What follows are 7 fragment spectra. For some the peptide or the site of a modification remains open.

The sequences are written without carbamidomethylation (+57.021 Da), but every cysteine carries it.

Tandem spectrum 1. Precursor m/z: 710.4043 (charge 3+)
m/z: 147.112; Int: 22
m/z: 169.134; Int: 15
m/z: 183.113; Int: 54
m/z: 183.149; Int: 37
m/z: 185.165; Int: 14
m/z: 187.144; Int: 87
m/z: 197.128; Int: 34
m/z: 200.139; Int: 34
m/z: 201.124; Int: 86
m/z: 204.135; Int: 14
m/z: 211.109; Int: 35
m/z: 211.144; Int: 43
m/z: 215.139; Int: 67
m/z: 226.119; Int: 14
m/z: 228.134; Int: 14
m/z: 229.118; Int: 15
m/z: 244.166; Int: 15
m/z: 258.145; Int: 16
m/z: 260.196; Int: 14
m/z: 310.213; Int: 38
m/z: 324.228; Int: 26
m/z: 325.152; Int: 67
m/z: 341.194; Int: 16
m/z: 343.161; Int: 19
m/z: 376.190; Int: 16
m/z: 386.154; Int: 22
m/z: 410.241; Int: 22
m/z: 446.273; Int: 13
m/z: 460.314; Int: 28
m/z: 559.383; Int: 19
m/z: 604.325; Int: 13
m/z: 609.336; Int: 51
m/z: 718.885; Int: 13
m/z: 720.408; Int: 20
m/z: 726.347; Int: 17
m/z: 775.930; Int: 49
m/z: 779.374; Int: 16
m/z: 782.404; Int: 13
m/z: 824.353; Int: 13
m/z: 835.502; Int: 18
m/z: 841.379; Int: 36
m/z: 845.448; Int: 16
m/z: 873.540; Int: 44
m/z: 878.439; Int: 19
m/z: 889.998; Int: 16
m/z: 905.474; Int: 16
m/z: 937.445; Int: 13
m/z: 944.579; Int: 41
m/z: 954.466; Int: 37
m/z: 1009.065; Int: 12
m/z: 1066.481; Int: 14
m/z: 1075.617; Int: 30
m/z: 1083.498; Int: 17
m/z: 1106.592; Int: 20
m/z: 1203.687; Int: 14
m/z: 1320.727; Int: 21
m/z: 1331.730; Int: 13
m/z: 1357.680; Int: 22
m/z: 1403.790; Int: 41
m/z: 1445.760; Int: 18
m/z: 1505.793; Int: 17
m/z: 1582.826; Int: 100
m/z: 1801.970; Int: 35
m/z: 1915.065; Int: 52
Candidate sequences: {"ITLLDKNQQMANSLVSLLK": "99%"}
Theoretical neutral mass: 2128.1926 Da
Share of listed intensity explained: 31%
Cleavages seen: 13 of 18
What each peak is: 147.112 [y1] | 187.144 [y3++] | 197.128 [b2-H2O] | 215.139 [b2] | 260.196 [y2] | 310.213 [b3-H2O] | 460.314 [y4] | 559.383 [y5] | 873.540 [y8] | 944.579 [y9] | 1075.617 [y10] | 1203.687 [y11] | 1331.730 [y12] | 1445.760 [y13] | 1801.970 [y16] | 1915.065 [y17]

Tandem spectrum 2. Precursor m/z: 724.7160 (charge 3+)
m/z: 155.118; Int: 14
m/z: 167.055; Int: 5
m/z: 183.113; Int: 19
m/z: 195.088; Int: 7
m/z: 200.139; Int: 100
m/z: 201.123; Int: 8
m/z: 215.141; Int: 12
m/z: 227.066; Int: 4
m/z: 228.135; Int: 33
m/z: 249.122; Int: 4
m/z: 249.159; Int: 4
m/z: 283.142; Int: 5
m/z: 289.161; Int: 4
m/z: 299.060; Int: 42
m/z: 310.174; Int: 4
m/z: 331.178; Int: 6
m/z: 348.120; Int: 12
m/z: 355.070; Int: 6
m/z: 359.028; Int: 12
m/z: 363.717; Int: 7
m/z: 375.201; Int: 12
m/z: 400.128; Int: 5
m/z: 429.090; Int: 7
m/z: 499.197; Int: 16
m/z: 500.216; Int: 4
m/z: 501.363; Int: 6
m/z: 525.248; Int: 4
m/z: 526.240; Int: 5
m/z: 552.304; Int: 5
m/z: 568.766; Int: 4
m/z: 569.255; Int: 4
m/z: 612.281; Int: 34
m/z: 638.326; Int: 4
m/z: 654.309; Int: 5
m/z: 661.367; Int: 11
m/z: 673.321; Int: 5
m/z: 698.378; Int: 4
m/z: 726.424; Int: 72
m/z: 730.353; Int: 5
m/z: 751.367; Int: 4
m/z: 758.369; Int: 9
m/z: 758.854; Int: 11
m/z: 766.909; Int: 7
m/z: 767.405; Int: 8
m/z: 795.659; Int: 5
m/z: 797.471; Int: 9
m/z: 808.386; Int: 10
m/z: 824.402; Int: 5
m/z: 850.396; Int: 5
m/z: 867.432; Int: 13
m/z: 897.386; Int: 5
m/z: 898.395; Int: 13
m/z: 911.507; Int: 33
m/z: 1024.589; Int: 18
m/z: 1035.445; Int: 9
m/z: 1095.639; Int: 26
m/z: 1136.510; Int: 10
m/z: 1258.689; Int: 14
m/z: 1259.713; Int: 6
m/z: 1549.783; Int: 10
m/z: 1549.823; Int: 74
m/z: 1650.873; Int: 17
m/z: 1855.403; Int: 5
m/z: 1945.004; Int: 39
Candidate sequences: {"NIFFTPGHYALNAPIQVNR": "99%"}
Theoretical neutral mass: 2171.1276 Da
Share of listed intensity explained: 53%
Cleavages seen: 11 of 18
What each peak is: 195.088 [int(GH)] | 200.139 [a2] | 228.135 [b2] | 249.122 [int(FT)] | 283.142 [int(NAP)] | 289.161 [y2] | 363.717 [y6++] | 375.201 [b3] | 526.240 [int(PGHYA)] | 698.378 [y12++] | 726.424 [y6] | 766.909 [y14-NH3++] | 767.405 [y14-NH3++ 13C] | 797.471 [y7] | 911.507 [y8] | 1024.589 [y9] | 1258.689 [y11] | 1549.823 [y14] | 1650.873 [y15] | 1945.004 [y17]

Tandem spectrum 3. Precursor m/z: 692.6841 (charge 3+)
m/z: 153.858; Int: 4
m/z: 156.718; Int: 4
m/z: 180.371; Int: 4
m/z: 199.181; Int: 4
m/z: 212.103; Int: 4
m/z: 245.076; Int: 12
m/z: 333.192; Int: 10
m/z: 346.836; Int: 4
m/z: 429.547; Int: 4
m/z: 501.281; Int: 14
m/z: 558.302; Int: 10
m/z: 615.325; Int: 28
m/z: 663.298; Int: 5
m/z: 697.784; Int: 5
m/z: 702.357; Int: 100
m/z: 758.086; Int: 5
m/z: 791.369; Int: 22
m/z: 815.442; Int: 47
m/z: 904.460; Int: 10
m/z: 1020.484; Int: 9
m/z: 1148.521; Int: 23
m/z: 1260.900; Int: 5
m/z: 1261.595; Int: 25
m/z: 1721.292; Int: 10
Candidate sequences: {"EVNIVM[Oxidation]LSTSSDPENIRR": "60%", "something unlisted": "40%"}
What each peak is: 702.357 [b6] | 815.442 [b7] | 1261.595 [y11]

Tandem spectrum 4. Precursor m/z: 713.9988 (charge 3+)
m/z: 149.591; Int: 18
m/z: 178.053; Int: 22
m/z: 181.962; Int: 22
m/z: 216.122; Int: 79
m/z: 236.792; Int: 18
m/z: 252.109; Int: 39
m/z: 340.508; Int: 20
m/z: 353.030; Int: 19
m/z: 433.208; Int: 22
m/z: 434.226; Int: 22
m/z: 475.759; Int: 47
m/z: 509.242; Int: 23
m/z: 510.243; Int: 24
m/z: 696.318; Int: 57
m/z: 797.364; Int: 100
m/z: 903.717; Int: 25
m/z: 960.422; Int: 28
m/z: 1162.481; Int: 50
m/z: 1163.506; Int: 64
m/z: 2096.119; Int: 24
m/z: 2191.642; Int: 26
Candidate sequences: {"NHKELADGIDSYTFDASEK": "90%"}
Theoretical neutral mass: 2138.9756 Da
Share of listed intensity explained: 54%
Cleavages seen: 8 of 18
What each peak is: 252.109 [b2] | 433.208 [b8++] | 434.226 [y4] | 509.242 [b4] | 696.318 [y6] | 797.364 [y7] | 960.422 [y8] | 1162.481 [y10] | 1163.506 [b11-NH3]

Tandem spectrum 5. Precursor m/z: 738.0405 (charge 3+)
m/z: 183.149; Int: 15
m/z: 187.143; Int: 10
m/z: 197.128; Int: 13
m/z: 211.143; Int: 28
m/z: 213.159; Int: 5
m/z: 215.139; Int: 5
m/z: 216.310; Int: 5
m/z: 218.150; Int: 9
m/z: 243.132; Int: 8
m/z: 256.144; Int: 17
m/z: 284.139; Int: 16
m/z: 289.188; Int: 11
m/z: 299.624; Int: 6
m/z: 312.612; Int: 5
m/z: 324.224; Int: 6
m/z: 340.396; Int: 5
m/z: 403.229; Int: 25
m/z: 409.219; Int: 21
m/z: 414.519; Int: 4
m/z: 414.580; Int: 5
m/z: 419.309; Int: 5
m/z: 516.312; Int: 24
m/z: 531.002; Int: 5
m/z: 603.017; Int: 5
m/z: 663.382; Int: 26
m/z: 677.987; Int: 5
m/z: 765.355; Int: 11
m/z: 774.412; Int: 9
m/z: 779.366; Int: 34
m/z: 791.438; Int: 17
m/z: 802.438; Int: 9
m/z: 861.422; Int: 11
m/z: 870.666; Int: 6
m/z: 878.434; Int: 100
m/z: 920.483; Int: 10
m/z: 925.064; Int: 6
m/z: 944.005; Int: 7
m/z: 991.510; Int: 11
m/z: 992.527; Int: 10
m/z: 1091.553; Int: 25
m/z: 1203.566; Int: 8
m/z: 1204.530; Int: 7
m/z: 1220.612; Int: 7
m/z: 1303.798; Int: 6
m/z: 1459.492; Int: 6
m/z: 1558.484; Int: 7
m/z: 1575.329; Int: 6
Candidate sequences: {"LGEHNIDVLEGNEQFINAAK at M+1": "90%"}
Theoretical neutral mass: 2210.0968 Da
Share of listed intensity explained: 53%
Cleavages seen: 10 of 19
What each peak is: 213.159 [int(VL)] | 215.139 [int(LE-CO)] | 218.150 [y2] | 243.132 [int(LE)] | 289.188 [y3] | 403.229 [y4] | 516.312 [y5] | 663.382 [y6] | 774.412 [y7-NH3] | 779.366 [b7] | 791.438 [y7] | 878.434 [b8] | 920.483 [y8] | 1091.553 [y10] | 1203.566 [y11-NH3]

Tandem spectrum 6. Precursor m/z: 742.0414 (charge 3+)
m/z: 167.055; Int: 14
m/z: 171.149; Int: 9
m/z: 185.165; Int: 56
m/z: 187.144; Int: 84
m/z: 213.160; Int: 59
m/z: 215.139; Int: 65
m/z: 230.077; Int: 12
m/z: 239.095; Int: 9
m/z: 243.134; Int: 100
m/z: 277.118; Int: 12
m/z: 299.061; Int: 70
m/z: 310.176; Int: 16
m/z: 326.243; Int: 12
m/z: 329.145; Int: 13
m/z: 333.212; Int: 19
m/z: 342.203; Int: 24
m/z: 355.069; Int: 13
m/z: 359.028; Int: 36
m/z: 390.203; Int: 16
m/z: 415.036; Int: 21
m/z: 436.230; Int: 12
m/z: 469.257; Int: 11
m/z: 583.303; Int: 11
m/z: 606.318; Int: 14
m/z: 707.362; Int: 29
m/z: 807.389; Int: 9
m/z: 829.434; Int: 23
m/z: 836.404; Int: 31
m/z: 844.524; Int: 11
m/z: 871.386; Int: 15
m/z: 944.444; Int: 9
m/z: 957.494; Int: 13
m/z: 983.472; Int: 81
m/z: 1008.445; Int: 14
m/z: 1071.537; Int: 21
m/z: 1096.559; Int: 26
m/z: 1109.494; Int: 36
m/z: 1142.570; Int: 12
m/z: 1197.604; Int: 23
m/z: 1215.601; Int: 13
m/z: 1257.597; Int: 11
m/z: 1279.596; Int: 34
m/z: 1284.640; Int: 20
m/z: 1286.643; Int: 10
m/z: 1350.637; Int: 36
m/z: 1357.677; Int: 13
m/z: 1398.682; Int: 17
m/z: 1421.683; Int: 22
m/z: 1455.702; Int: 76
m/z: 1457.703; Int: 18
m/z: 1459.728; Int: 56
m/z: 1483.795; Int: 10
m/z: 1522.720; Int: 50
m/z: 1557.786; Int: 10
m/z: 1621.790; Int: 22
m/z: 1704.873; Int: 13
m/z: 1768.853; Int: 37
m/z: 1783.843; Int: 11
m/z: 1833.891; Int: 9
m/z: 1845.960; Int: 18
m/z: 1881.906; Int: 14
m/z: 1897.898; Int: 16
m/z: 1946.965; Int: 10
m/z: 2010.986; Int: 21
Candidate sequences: {"IEVVDNVGNSTIFETHFFR": "99%"}
Theoretical neutral mass: 2223.0960 Da
Share of listed intensity explained: 34%
Cleavages seen: 13 of 18
What each peak is: 215.139 [a2] | 243.134 [b2] | 329.145 [int(VDN)] | 342.203 [b3] | 390.203 [int(IFE)] | 469.257 [y3] | 606.318 [y4] | 707.362 [y5] | 836.404 [y6] | 983.472 [y7] | 1096.559 [y8] | 1197.604 [y9] | 1284.640 [y10] | 1398.682 [y11] | 1455.702 [y12] | 1783.843 [y15]

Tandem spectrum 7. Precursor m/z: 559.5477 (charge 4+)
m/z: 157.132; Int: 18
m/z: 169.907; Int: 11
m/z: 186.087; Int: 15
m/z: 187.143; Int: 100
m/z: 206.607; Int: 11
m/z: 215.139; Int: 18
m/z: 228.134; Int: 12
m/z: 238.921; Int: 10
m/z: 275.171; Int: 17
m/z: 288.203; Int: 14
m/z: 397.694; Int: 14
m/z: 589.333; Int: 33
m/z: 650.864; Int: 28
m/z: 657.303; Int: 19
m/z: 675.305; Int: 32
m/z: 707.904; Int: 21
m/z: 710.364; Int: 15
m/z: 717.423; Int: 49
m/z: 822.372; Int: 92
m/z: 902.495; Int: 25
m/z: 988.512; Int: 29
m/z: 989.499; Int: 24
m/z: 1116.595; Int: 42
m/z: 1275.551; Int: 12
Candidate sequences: {"TSRQDSFIAIKDGVQGSLNAK": "90%"}
Theoretical neutral mass: 2234.1655 Da
Share of listed intensity explained: 45%
Cleavages seen: 7 of 20
What each peak is: 186.087 [int(QG)] | 228.134 [int(VQ)] | 589.333 [y6] | 650.864 [y13++] | 675.305 [b6] | 710.364 [b13++] | 822.372 [b7] | 988.512 [y10] | 1116.595 [y11]

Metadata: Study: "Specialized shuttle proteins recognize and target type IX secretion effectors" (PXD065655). Taxonomy: Flavobacterium johnsoniae. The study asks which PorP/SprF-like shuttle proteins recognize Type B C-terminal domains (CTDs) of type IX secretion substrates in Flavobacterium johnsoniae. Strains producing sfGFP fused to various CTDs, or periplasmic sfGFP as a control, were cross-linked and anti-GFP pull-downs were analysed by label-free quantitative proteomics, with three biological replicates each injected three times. Digestion: trypsin. Measured on Q Exactive Plus. Fragment m/z values are singly charged equivalents where a charge could be assigned, and as recorded otherwise.